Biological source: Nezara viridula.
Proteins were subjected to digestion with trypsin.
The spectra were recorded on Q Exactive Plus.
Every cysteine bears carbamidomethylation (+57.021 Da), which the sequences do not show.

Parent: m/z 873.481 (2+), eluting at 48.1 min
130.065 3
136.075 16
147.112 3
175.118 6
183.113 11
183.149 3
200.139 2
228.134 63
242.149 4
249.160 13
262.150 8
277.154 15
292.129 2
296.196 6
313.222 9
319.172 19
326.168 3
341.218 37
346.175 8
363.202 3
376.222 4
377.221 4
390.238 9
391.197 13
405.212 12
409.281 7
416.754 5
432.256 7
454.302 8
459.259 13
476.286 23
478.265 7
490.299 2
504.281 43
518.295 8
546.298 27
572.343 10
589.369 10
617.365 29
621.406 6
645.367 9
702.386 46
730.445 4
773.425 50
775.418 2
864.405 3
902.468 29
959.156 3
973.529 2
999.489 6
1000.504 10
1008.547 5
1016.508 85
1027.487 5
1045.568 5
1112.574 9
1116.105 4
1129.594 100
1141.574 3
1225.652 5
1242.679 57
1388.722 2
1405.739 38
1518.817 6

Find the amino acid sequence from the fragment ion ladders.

Precursor m/z 873.481, charge 2+, neutral mass 1744.947 Da.

The y-ion series, read from the C-terminus, with a start of 19.018 (water plus a proton):
y1 175.118: +156.100 = R
y2 262.150: +87.032 = S
y3 319.172: +57.022 = G
y4 432.256: +113.084 = L/I
y5 546.298: +114.042 = N
y6 645.367: +99.069 = V
y7 702.386: +57.019 = G
y8 773.425: +71.039 = A
y9 902.468: +129.043 = E
y10 1016.508: +114.040 = N
y11 1129.594: +113.086 = L/I
y12 1242.679: +113.085 = L/I
y13 1405.739: +163.060 = Y
y14 1518.817: +113.078 = L/I
Delta (MH+ - last y): 227.14 = a gap that could be A + R, or L/I + N, or Q + V

b ions read from the N-terminal end; the starting point is a proton (1.007):
b(n) 228.134: +227.127 = a gap that could be A + R, or L/I + N, or Q + V
b(n) 341.218: +113.084 = L/I
b(n) 504.281: +163.063 = Y
b(n) 617.365: +113.084 = L/I
b(n) 730.445: +113.080 = L/I
b(n) 973.529: +243.084 = a gap that could be D + Q, or E + N, or G + W

From these steps alone: [gap 227.127]LYLLNEAGVNLGSR. I and L are not distinguished.

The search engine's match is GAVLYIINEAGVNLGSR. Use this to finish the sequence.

- GAV: calculated 227.127, observed 227.127
Whole peptide: calculated 1744.947 Da, measured 1744.947.

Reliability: high, 99%
Annotated peaks: 1129.594 y11 | 1016.508 y10 | 228.134 b3 | 1242.679 y12 | 773.425 y8 | 702.386 y7 | 504.281 b5 | 1405.739 y13 | 341.218 b4 | 617.365 b6 | 902.468 y9 | 546.298 y5 | 476.286 a5 | 319.172 y3 | 136.075 imm. Y | 277.154 int(LY) | 249.160 int(LY-CO) | 589.369 a6 | 313.222 a4 | 645.367 y6 | 390.238 int(LYI) | 1112.574 y11-NH3 | 262.150 y2 | 432.256 y4 | 1518.817 y14 | 999.489 y10-NH3 | 175.118 y1 | 1225.652 y12-NH3 | 730.445 b7 | 376.222 int(VLY) | 200.139 a3 | 1388.722 y13-NH3 | 973.529 b9